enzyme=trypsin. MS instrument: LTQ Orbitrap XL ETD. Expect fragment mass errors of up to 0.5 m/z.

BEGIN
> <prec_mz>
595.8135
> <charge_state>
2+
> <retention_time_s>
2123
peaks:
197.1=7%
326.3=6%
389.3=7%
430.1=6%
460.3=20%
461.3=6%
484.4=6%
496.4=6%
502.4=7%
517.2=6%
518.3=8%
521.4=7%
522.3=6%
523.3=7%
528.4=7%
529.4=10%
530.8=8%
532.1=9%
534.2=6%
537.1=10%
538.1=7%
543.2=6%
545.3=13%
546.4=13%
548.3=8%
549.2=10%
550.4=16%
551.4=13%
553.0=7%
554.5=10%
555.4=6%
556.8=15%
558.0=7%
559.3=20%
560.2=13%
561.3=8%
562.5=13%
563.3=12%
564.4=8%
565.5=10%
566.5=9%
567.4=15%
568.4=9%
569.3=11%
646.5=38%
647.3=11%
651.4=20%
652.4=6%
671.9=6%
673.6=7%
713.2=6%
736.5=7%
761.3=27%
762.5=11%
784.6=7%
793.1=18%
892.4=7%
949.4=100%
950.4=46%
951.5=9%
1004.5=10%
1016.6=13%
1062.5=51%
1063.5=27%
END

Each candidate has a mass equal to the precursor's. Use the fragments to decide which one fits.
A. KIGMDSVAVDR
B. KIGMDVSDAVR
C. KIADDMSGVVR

Select A (KIGMDSVAVDR). b and y ions matched: 12 for A, 10 for B and 8 for C.

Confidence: 99%
Interpreted peaks:
389.3	y3
460.3	y4
559.3	y5
646.5	y6
761.3	y7
892.4	y8
949.4	y9
1062.5	y10
532.1	y10²⁺
545.3	b5
1016.6	b10
461.3	y4+i
647.3	y6+i
762.5	y7+i
950.4	y9+i
1063.5	y10+i